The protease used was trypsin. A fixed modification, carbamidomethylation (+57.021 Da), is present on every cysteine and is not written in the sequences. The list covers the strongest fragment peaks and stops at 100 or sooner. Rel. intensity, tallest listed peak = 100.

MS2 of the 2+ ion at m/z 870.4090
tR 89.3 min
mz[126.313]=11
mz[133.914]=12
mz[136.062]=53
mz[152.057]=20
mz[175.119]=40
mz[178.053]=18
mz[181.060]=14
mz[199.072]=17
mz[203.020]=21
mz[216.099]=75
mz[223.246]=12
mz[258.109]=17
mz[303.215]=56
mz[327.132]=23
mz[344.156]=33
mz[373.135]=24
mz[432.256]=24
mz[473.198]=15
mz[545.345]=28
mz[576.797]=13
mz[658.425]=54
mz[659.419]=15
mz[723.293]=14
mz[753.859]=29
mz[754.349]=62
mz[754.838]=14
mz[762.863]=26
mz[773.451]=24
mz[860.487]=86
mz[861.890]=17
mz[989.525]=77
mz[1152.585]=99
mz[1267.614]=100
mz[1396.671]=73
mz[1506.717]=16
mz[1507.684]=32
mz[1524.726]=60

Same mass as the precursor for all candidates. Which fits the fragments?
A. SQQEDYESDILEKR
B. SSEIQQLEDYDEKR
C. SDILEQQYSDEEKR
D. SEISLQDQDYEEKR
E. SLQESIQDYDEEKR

Option A, SQQEDYESDILEKR. Matched b and y fragment ions: 17 for A, 3 for B, 3 for C, 3 for D and 3 for E.

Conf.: 99%
Fragment annotation: 175.119 = y1 | 199.072 = b2-NH3 | 216.099 = b2 | 258.109 = int(QE) | 303.215 = y2 | 327.132 = b3-NH3 | 344.156 = b3 | 373.135 = int(QED) | 432.256 = y3 | 473.198 = b4 | 545.345 = y4 | 576.797 = y9²⁺ | 658.425 = y5 | 753.859 = y12-H2O²⁺ | 754.349 = y12-NH3²⁺ | 762.863 = y12²⁺ | 773.451 = y6 | 860.487 = y7 | 861.890 = precursor-NH3²⁺ | 989.525 = y8 | 1152.585 = y9 | 1267.614 = y10 | 1396.671 = y11 | 1506.717 = y12-H2O | 1507.684 = y12-NH3 | 1524.726 = y12